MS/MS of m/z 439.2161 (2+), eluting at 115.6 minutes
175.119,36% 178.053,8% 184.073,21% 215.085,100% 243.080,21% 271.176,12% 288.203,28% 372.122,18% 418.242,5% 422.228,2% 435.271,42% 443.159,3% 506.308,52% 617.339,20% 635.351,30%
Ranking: {"C[+39.9949]VEAFLR": "75%"}
Peak assignments: y1 = 175.119, a2 = 215.085, b2 = 243.080, y2-NH3 = 271.176, y2 = 288.203, b3 = 372.122, y3-NH3 = 418.242, y3 = 435.271, b4 = 443.159, y4 = 506.308, y5-H2O = 617.339, y5 = 635.351

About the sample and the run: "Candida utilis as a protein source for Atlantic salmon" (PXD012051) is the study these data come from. organism=Salmo salar. Recorded for this sample: material: blood plasma. The digest was prepared with trypsin. Instrument = Q Exactive.